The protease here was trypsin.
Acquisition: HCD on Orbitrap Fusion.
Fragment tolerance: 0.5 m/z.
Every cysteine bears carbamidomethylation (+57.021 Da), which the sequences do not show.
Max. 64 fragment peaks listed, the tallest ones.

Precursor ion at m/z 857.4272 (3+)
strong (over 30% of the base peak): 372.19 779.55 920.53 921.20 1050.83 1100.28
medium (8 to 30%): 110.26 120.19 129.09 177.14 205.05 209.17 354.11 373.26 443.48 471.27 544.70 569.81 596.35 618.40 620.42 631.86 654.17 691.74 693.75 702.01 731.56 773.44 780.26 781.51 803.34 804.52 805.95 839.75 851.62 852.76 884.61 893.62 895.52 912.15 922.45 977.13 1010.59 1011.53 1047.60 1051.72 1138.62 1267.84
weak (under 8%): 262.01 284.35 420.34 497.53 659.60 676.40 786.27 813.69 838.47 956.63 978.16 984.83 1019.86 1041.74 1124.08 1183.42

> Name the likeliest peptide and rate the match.
YAHVFLPGASFLEKDGTFTNAER (confidence 0.99)

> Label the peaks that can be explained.
895.52 y8, 1010.59 y9 +D, 1138.62 y10 +K, 569.81 y10²⁺, 1267.84 y11 +E, 920.53 y17²⁺, 977.13 y18²⁺ +L, 1050.83 y19²⁺ +F, 1100.28 y20²⁺ +V, 779.55 y21³⁺ +H, 803.34 y22³⁺ +A, 372.19 b3 +YAH, 471.27 b4 +V, 618.40 b5 +F, 731.56 b6 +L, 443.48 b8²⁺ +PG, 956.63 b9 +A, 851.62 prec-H2O³⁺, 110.26 immonium H, 120.19 immonium F, 373.26 b3+i, 1011.53 y9+i

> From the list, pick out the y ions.
y8, y9, y10, y11, y17, y18, y19, y20, y21 and y22.

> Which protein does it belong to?
Formate dehydrogenase subunit alpha (BK022_05315, A0A1S1P3A3), residues 682 to 704; it is shared, with other genes numbering 1.

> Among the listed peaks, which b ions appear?
b3, b4, b5, b6, b8 and b9.